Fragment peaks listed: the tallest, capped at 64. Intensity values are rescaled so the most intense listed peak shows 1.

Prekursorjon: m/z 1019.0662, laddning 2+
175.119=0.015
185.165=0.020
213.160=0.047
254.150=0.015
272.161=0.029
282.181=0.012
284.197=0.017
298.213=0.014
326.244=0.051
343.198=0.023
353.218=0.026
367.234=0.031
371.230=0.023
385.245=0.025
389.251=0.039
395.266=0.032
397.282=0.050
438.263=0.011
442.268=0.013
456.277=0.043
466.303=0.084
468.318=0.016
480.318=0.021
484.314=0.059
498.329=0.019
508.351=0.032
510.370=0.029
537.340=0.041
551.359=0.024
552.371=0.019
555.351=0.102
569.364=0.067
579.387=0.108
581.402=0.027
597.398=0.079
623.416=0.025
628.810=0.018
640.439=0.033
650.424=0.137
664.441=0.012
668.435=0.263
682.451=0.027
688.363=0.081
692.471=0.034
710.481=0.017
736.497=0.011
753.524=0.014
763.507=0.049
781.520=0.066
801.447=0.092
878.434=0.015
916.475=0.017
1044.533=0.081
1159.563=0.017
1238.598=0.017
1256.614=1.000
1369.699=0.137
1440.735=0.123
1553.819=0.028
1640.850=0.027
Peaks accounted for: y1 (175.119), y3 (389.251), y6 (688.363), y7 (801.447), y8 (916.475), y10 (1044.533), y11 (1159.563), y12 (1256.614), y12(2+) (628.810), y13 (1369.699), y14 (1440.735), y15 (1553.819), y16 (1640.850), b2 (213.160), b3 (326.244), b4 (397.282), b5 (484.314), b6 (597.398), b7 (668.435), b8 (781.520), y12-18 (1238.598), b5-18 (466.303), b6-18 (579.387), b7-18 (650.424), b8-18 (763.507), a2 (185.165), a7 (640.439), a8 (753.524), internal-LAS-18 (254.150), internal-LAS (272.161), internal-AIP (282.181), internal-LLA (298.213), internal-ASLA (343.198), internal-LLAS (385.245), internal-LAIP (395.266)
Ranked matches:
1. VLLASLAIPDGADLPSDLTR | 99%
Share of listed intensity explained: 81%; Cleavages seen: 14 of 19; From protein: Eukaryotic translation initiation factor 3 subunit A (WBGene00278182, A0A8R1UWG4); Location: 327-346; Neutral mass: 2036.118 Da; Stretches of unproven order: V1-L2, G11-A12, P15-D17, L18-T19

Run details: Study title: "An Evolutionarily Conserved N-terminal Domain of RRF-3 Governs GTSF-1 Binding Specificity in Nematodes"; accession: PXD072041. The study covers Caenorhabditis briggsae and Pristionchus pacificus. Sample conditions: material: whole animals (gravid adults); genotype: wild type; treatment: IgG control (rabbit IgG); time: adult; extract: immunoprecipitation. Digestion enzyme: trypsin. The measurements used Q Exactive Plus as the mass spectrometer and HCD for fragmentation.